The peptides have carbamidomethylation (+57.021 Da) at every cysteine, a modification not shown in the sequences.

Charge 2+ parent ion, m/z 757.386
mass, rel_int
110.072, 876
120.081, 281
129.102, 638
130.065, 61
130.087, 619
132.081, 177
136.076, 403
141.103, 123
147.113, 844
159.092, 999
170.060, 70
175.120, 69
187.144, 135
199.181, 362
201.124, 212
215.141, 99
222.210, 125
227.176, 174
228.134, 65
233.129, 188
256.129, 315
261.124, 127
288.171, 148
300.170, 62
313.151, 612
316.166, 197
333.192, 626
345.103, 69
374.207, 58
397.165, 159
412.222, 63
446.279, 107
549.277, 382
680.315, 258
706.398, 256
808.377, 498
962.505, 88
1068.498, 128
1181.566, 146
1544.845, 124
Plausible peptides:
* (fo)-NLGVHMQPYLWK, probability 90%
Calculated mass: 1512.7548 Da
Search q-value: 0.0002
From protein: Small ribosomal subunit protein uS2 (RPS0, A0A8S8ZKC6)
Organism: Sordaria macrospora
Measured neutral mass: 1512.757 Da
Order taken from the database: N1-L2, P8-Y9
Assignments: 159.092 = W immonium; 110.072 = H immonium; 147.113 = y1; 129.102 = y1-H2O; 333.192 = y2; 130.087 = y1-NH3; 313.151 = b3; 808.377 = b7; 136.076 = Y immonium; 549.277 = b5; 256.129 = b2; 680.315 = b6; 706.398 = y5; 316.166 = y2-NH3; 233.129 = int(PY-CO); 397.165 = int(HMQ); 1181.566 = b10; 1068.498 = b9; 261.124 = int(PY); 446.279 = y3; 228.134 = a2; 412.222 = b4; 300.170 = int(LW); 374.207 = int(PYL)

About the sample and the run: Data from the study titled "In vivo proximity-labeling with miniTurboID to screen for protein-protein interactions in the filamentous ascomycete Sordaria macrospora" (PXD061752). Sample from Sordaria macrospora. Recorded for this sample: material: mycelium, biotin affinity-enriched proteins; medium: Biomalt maize medium. Protease for the digest: trypsin. The measurements were made on Q Exactive HF. Note that fragments of known charge are reported as if singly charged.